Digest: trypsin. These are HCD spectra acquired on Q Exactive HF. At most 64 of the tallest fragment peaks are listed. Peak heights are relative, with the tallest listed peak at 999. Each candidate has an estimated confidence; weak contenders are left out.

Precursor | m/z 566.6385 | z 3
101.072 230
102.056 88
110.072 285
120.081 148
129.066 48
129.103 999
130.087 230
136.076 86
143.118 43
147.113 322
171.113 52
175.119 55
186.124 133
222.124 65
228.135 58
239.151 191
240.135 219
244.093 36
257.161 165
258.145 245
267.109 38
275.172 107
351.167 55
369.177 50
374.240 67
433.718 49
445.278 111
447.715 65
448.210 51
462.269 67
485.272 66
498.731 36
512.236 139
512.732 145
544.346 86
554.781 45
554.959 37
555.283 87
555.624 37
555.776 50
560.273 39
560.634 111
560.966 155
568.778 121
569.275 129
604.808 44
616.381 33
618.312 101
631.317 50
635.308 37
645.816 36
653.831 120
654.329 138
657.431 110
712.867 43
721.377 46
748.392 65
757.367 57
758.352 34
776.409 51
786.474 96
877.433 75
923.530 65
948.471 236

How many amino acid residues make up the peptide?
The peptide is 14 residues long.

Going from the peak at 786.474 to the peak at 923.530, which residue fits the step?
The spacing of 137.056 matches histidine (H), whose residue mass is 137.059.

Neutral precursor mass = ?
The m/z less the proton mass (1.00728), all multiplied by 3, is 1696.894 Da.

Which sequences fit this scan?
QKENFQHELVAVQK 0.99

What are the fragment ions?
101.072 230 a1
102.056 88 E immonium
110.072 285 H immonium
120.081 148 F immonium
129.066 48 ?
129.103 999 y1-H2O
130.087 230 y1-NH3
136.076 86 ?
143.118 43 int. VA-CO
147.113 322 y1
171.113 52 int. VA
175.119 55 ?
186.124 133 ?
222.124 65 ?
228.135 58 int. VQ
239.151 191 b2-H2O
240.135 219 b2-NH3
244.093 36 int. EN
257.161 165 b2
258.145 245 y2-NH3
267.109 38 int. HE
275.172 107 y2
351.167 55 ?
369.177 50 b3-NH3
374.240 67 y3
433.718 49 ?
445.278 111 y4
447.715 65 b7-H2O++
448.210 51 b7-NH3++
462.269 67 y8++
485.272 66 ?
498.731 36 ?
512.236 139 b8-H2O++
512.732 145 b8-NH3++
544.346 86 y5
554.781 45 ?
554.959 37 ?
555.283 87 ?
555.624 37 ?
555.776 50 ?
560.273 39 ?
560.634 111 p-H2O+++
560.966 155 p-NH3+++
568.778 121 b9-H2O++
569.275 129 b9-NH3++
604.808 44 ?
616.381 33 ?
618.312 101 b10-H2O++
631.317 50 ?
635.308 37 ?
645.816 36 ?
653.831 120 b11-H2O++
654.329 138 b11-NH3++
657.431 110 y6
712.867 43 y12-NH3++
721.377 46 y12++
748.392 65 ?
757.367 57 b6-H2O
758.352 34 b6-NH3
776.409 51 ?
786.474 96 y7
877.433 75 ?
923.530 65 y8
948.471 236 ?
Probably mixed in: GKAELEEMVK/2 at m/z 567.30, with 186.124 b2; 635.308 y5; 748.392 y6; 877.433 y7; 948.471 y8